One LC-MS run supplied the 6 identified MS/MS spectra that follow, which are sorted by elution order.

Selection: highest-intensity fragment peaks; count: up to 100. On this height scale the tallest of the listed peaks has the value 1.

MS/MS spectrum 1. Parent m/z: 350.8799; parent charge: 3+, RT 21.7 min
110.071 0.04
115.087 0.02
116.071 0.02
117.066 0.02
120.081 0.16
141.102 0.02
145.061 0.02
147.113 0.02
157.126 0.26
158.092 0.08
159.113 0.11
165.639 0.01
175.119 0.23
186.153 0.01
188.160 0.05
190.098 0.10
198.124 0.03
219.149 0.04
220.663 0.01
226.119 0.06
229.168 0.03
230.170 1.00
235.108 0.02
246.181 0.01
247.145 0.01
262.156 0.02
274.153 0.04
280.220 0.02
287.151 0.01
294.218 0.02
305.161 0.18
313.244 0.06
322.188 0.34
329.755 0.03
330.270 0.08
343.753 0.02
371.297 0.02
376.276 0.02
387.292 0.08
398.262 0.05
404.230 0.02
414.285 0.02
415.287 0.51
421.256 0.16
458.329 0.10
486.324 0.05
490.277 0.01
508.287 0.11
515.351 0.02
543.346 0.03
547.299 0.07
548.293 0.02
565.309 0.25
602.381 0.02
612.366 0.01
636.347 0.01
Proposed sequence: K(+229.16)GAGSVFR (90%); alternatively (+229.16)-KGAGSVFR (5%)
The doubt is over which residue is modified.
Modified residues: a TMT 6/10/11-plex tag on K1
Molecular formula: C44[13C]4H80N13[15N]O12
Precursor error: -0.6 ppm
Observed mass: 1049.618 Da
Annotation for the leading candidate: 175.119 (y1 +R), 322.188 (y2 +F), 421.256 (y3 +V), 508.287 (y4 +S), 565.309 (y5 +G), 636.347 (y6 +A), 415.287 (b2 +K(+229.16)G), 486.324 (b3 +A), 543.346 (b4 +G), 158.092 (y1-17), 305.161 (y2-17), 404.230 (y3-17), 490.277 (y4-18), 547.299 (y5-18), 274.153 (y5-18^2), 398.262 (b2-17), 612.366 (b5-18), 330.270 (a1), 387.292 (a2), 458.329 (a3), 515.351 (a4), 117.066 (int(GS-28)), 145.061 (int(GS)), 219.149 (int(VF-28)), 247.145 (int(VF)), 120.081 (Imm-F), 230.170 (cleaved tag)

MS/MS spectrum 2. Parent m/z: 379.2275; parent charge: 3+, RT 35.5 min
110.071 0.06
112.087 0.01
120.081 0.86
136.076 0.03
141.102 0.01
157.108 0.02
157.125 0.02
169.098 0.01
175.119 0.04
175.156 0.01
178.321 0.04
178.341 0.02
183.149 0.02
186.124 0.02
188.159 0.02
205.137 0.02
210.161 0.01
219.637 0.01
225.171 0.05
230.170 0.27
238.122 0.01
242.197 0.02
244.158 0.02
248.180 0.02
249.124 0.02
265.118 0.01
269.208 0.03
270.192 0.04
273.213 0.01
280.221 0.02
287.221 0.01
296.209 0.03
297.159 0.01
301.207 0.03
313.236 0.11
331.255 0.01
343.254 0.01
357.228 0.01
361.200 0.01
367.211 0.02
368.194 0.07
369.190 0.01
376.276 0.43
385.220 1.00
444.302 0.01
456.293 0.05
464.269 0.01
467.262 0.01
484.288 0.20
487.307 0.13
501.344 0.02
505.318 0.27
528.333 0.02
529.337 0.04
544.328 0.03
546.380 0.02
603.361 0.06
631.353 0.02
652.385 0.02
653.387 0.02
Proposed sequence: RLDVFEK(+229.16) (98%)
Modified residues: a TMT 6/10/11-plex tag on K7
Molecular formula: C49[13C]4H87N12[15N]O14
Precursor error: +0.6 ppm
Observed mass: 1134.661 Da
Annotation: 376.276 (y1 +K(+229.16)), 505.318 (y2 +E), 652.385 (y3 +F), 270.192 (b2 +RL), 385.220 (b3 +D), 484.288 (b4 +V), 631.353 (b5 +F), 487.307 (y2-18), 244.158 (y2-18^2), 367.211 (b3-18), 368.194 (b3-17), 467.262 (b4-17), 242.197 (a2), 357.228 (a3), 456.293 (a4), 603.361 (a5), 112.087 (Imm-R-17), 120.081 (Imm-F), 230.170 (cleaved tag)

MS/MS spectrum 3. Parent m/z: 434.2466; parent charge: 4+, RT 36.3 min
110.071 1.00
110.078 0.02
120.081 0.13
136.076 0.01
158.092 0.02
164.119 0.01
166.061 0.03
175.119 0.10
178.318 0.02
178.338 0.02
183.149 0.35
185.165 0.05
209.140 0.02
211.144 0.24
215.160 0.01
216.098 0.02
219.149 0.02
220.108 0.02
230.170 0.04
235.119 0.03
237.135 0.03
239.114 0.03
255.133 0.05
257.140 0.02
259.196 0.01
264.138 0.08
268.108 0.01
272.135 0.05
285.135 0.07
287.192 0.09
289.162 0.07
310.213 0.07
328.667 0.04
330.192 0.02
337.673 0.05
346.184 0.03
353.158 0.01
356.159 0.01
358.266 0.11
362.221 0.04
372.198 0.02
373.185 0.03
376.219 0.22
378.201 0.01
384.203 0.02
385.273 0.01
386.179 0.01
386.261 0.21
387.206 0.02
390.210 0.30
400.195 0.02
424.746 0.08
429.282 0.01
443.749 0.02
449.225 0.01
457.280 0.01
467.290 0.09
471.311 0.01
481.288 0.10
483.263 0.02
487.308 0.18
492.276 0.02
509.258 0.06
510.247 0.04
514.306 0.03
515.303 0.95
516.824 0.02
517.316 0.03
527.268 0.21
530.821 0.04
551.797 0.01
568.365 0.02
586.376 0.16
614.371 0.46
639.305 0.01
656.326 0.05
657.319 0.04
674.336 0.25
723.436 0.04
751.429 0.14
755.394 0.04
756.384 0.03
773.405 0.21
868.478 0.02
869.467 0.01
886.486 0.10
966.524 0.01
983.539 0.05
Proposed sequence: (+229.16)-GVEVHPLVFHTNR (99%)
Modified residues: a TMT 6/10/11-plex tag on the N-terminus
Molecular formula: C76[13C]4H125N22[15N]O20
Precursor error: -0.2 ppm
Observed mass: 1732.957 Da
Termini: one end was not made by the enzyme
Annotation: 175.119 (y1 +R), 289.162 (y2 +N), 390.210 (y3 +T), 527.268 (y4 +H), 264.138 (y4^2), 674.336 (y5 +F), 337.673 (y5^2), 773.405 (y6 +V), 387.206 (y6^2), 886.486 (y7 +L), 443.749 (y7^2), 983.539 (y8 +P), 492.276 (y8^2), 483.263 (y12^3), 287.192 (b1 +(+229.16)-G), 386.261 (b2 +V), 515.303 (b3 +E), 614.371 (b4 +V), 751.429 (b5 +H), 376.219 (b5^2), 424.746 (b6^2 +P), 481.288 (b7^2 +L), 530.821 (b8^2 +V), 158.092 (y1-17), 272.135 (y2-17), 372.198 (y3-18), 373.185 (y3-17), 509.258 (y4-18), 510.247 (y4-17), 255.133 (y4-18^2), 656.326 (y5-18), 328.667 (y5-18^2), 755.394 (y6-18), 756.384 (y6-17), 378.201 (y6-18^2), 868.478 (y7-18), 869.467 (y7-17), 966.524 (y8-17), 551.797 (y9-18^2), 259.196 (a1), 358.266 (a2), 487.308 (a3), 586.376 (a4), 723.436 (a5), 183.149 (int(PL-28)), 209.140 (int(VH-28)), 211.144 (int(PL)), 216.098 (int(TN)), 235.119 (int(HP)), 237.135 (int(VH)), 239.114 (int(HT)), 257.140 (int(FH-28)), 285.135 (int(FH)), 310.213 (int(PLV)), 353.158 (int(HTN)), 384.203 (int(VFH)), 457.280 (int(PLVF)), 110.071 (Imm-H), 120.081 (Imm-F), 230.170 (cleaved tag)

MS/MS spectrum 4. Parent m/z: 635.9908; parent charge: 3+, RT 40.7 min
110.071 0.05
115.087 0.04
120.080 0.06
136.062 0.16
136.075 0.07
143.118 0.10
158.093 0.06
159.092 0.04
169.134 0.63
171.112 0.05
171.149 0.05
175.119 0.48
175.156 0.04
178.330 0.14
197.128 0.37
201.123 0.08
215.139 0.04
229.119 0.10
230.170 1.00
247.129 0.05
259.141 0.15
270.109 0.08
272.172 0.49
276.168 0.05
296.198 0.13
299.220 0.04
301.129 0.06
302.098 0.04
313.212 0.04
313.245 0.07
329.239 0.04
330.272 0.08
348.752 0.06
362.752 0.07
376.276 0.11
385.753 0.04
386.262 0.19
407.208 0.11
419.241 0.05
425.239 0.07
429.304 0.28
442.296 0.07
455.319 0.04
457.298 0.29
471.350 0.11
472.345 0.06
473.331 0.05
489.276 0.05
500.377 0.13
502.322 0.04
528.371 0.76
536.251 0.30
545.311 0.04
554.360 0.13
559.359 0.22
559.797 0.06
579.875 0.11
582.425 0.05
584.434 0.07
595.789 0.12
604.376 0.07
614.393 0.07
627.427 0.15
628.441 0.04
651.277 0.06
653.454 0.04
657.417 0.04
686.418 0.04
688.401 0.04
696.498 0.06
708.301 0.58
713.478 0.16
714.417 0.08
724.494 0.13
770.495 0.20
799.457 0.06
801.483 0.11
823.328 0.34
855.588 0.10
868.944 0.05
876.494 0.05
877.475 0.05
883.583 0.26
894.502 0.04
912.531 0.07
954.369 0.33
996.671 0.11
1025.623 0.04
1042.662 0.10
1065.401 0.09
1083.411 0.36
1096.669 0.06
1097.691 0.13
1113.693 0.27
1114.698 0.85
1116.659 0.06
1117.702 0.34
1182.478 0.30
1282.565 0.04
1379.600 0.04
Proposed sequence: VAK(+229.16)PVVEMDGDEMTR (99%)
Modified residues: a TMT 6/10/11-plex tag on K3
Molecular formula: C77[13C]4H137N20[15N]O27S2
Precursor error: -1.7 ppm
Observed mass: 1904.951 Da
Annotation: 175.119 (y1 +R), 276.168 (y2 +T), 407.208 (y3 +M), 536.251 (y4 +E), 651.277 (y5 +D), 708.301 (y6 +G), 823.328 (y7 +D), 954.369 (y8 +M), 1083.411 (y9 +E), 1182.478 (y10 +V), 171.112 (b2 +VA), 528.371 (b3 +K(+229.16)), 724.494 (b5 +PV), 362.752 (b5^2), 158.093 (y1-17), 259.141 (y2-17), 1065.401 (y9-18), 143.118 (a2), 500.377 (a3), 696.498 (a5), 296.198 (int(PVV)), 302.098 (int(GDE)), 425.239 (int(PVVE)), 653.454 (int(K(+229.16)PVV)), 230.170 (cleaved tag)

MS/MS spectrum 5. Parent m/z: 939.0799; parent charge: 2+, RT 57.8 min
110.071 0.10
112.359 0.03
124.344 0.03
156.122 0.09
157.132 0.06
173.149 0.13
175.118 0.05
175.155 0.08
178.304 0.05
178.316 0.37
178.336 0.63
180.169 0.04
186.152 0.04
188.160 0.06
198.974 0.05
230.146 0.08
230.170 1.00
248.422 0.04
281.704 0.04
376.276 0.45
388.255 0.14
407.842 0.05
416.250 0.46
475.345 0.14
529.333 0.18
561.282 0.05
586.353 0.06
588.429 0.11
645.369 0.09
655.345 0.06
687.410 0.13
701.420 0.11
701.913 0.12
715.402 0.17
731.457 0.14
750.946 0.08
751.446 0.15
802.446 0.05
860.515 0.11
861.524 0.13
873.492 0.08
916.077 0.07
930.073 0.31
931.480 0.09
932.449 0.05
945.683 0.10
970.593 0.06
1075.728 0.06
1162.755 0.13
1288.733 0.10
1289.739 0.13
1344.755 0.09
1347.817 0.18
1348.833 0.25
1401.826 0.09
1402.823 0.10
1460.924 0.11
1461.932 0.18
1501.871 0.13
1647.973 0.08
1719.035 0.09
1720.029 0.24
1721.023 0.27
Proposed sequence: (+229.16)-WLGESEK(+229.16)LVK(+229.16) selected as M+1 (99%)
Modified residues: a TMT 6/10/11-plex tag on the N-terminus, a TMT 6/10/11-plex tag on K7 and a TMT 6/10/11-plex tag on K10
Molecular formula: C79[13C]12H149N16[15N]3O22
Observed mass: 1876.145 Da (M+1 peak)
Annotation: 376.276 (y1 +K(+229.16)), 475.345 (y2 +V), 588.429 (y3 +L), 945.683 (y4 +K(+229.16)), 1347.817 (y8), 1460.924 (y9 +L), 416.250 (b1 +(+229.16)-W), 529.333 (b2 +L), 586.353 (b3 +G), 715.402 (b4 +E), 931.480 (b6 +SE), 1288.733 (b7 +K(+229.16)), 1401.826 (b8 +L), 701.420 (b8^2), 750.946 (b9^2 +V), 388.255 (a1), 930.073 (prec-17^2), 230.170 (cleaved tag), 751.446 (b9^2 M+1), 1289.739 (b7 M+1), 1402.823 (b8 M+1), 1461.932 (y9 M+1)

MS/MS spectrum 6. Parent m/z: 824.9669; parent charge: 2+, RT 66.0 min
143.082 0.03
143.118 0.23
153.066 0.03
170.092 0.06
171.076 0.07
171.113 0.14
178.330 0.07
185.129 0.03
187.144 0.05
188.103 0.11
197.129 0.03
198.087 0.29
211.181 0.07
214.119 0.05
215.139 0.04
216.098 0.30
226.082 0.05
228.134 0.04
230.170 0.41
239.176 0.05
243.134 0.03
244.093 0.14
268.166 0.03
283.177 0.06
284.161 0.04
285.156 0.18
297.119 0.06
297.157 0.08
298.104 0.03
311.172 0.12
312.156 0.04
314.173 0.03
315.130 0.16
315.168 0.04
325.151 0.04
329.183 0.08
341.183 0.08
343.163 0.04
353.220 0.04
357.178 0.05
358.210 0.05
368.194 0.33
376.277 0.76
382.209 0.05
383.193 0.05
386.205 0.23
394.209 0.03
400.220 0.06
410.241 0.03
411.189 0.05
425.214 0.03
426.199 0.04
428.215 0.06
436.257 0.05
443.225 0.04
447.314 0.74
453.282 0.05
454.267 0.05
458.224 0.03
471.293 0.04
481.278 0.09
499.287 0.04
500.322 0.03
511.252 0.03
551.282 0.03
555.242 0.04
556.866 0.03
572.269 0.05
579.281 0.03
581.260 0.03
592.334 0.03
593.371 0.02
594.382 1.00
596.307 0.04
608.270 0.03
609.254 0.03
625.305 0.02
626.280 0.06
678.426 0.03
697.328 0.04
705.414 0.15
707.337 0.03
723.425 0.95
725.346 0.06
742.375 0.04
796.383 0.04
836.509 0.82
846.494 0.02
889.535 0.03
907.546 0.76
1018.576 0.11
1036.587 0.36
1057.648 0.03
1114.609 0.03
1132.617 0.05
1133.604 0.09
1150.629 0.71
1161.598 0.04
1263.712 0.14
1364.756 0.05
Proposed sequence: AVNTLNEALEFAK(+229.16) (90%)
Modified residues: a TMT 6/10/11-plex tag on K13
Molecular formula: C71[13C]4H122N17[15N]O23
Precursor error: +9.6 ppm
Observed mass: 1647.919 Da
Annotation: 376.277 (y1 +K(+229.16)), 447.314 (y2 +A), 594.382 (y3 +F), 723.425 (y4 +E), 836.509 (y5 +L), 907.546 (y6 +A), 1036.587 (y7 +E), 1150.629 (y8 +N), 1263.712 (y9 +L), 1364.756 (y10 +T), 171.113 (b2 +AV), 285.156 (b3 +N), 386.205 (b4 +T), 499.287 (b5 +L), 742.375 (b7 +NE), 705.414 (y4-18), 889.535 (y6-18), 1018.576 (y7-18), 1132.617 (y8-18), 1133.604 (y8-17), 368.194 (b4-18), 481.278 (b5-18), 596.307 (b6-17), 725.346 (b7-17), 796.383 (b8-17), 143.118 (a2), 358.210 (a4), 471.293 (a5), 185.129 (int(AL)), 187.144 (int(TL-28)), 188.103 (int(NT-28)), 197.129 (int(TL-18)), 198.087 (int(NT-18)), 214.119 (int(VN)), 215.139 (int(TL)), 216.098 (int(NT)), 226.082 (int(NE-18)), 228.134 (int(LN)), 243.134 (int(LE)), 244.093 (int(NE)), 297.119 (int(NEA-18)), 297.157 (int(VNT-18)), 311.172 (int(NTL-18)), 314.173 (int(EAL)), 315.130 (int(NEA)), 315.168 (int(VNT)), 329.183 (int(NTL)), 357.178 (int(LNE)), 428.215 (int(LNEA)), 443.225 (int(NTLN)), 458.224 (int(TLNE)), 230.170 (cleaved tag)

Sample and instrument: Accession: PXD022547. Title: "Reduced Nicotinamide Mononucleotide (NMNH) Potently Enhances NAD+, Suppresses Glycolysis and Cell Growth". The sample is from Homo sapiens. Experimental condition: material: cultured cells. The protease here was trypsin. Precursors were fragmented using HCD; instrument: Orbitrap Fusion Lumos.